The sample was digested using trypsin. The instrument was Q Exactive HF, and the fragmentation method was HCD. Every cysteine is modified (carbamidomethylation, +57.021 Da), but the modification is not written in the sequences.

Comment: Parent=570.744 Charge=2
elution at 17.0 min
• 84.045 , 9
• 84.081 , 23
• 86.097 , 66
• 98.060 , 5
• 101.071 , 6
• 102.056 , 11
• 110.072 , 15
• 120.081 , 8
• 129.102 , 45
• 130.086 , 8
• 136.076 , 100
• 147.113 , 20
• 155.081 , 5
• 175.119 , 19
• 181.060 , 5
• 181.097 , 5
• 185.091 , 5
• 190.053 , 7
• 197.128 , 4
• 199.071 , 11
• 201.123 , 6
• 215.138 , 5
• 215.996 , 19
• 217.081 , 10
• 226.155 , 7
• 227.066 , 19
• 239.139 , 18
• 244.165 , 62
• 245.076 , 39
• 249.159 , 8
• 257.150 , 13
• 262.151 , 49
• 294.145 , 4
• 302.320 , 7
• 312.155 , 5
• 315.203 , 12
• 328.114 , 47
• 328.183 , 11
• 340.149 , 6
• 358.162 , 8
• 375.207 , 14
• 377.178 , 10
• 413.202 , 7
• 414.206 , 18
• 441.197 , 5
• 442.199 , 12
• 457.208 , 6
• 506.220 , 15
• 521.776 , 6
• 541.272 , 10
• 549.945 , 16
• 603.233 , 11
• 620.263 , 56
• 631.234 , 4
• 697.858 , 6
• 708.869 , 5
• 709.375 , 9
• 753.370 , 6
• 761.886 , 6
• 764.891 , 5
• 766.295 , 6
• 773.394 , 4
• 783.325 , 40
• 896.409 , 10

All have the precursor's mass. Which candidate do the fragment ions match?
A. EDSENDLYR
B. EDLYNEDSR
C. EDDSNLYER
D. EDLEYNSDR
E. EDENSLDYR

Selected: B, EDLYNEDSR.

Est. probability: 99%
Peak assignments:
136.076 imm Y
86.097 imm L/I
620.263 y(5)
262.151 y(2)
783.325 y(6)
245.076 b(2)
227.066 b(2)-H2O
175.119 y(1)
506.220 y(4)
603.233 y(5)-NH3
102.056 a(1)
896.409 y(7)
217.081 a(2)
377.178 y(3)
84.045 imm E-H2O
358.162 b(3)
340.149 b(3)-H2O
766.295 y(6)-NH3